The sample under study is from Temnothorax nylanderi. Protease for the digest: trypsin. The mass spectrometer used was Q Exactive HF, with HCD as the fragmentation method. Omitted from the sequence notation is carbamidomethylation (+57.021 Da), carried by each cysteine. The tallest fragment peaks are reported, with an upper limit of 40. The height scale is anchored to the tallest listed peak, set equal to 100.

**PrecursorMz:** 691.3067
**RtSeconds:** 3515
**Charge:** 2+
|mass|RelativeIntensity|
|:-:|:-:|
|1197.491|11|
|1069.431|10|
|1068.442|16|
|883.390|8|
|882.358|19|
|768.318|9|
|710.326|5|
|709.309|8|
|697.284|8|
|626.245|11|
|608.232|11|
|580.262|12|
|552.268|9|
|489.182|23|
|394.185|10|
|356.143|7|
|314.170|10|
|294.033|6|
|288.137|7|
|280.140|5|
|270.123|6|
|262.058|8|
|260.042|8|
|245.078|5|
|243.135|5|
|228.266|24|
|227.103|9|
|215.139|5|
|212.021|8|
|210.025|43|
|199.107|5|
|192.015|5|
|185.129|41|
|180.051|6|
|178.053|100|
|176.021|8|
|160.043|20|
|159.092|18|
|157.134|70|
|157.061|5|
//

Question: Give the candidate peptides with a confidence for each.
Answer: ALEWNAAHPEED
Match probability: 99%

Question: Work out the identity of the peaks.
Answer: 489.18 [y4], 626.25 [y5], 697.28 [y6], 768.32 [y7], 882.36 [y8], 1068.44 [y9], 1197.49 [y10], 185.13 [b2], 314.17 [b3], 245.08 [y2-H2O], 608.23 [y5-H2O], 157.13 [a2], 199.11 [internal PE-CO], 215.14 [internal LE-CO], 227.10 [internal PE], 243.14 [internal LE], 280.14 [internal AAH], 356.14 [internal PEE], 394.19 [internal NAAH], 159.09 [imm(W)]